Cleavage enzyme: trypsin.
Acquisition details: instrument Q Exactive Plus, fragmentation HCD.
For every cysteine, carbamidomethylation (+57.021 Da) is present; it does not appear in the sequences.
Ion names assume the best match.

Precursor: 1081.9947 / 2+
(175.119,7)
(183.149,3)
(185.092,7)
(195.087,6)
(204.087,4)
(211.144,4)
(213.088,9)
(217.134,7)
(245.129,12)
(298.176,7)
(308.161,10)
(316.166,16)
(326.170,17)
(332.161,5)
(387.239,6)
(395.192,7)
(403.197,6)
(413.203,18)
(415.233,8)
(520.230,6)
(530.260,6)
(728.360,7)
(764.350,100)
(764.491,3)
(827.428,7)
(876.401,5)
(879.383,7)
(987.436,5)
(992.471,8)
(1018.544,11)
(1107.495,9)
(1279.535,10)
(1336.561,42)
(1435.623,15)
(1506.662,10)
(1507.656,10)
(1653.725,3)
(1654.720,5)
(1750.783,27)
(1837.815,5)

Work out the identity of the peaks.
  175.119 y1
  183.149 internal-PL-CO
  185.092 a2
  211.144 internal-PL
  213.088 b2
  217.134 internal-PF-CO
  245.129 internal-PF
  298.176 a3
  308.161 b3-H2O
  316.166 internal-PFA
  326.170 b3
  332.161 internal-SPF
  395.192 b4-H2O
  403.197 internal-SPFA
  413.203 b4
  415.233 internal-PFAV
  520.230 y4
  728.360 b7
  764.350 y6
  827.428 b8
  879.383 y7
  1107.495 y9
  1279.535 y11
  1336.561 y12
  1435.623 y13
  1506.662 y14
  1507.656 y14 M+1
  1653.725 y15
  1654.720 y15 M+1
  1750.783 y16
  1837.815 y17

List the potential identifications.
DPLSPFAVGGDDLDPFGCQR
Probability: 99%

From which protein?
Proteasome inhibitor PI31 subunit (Psmf1, Q8BHL8), residues 186 to 205.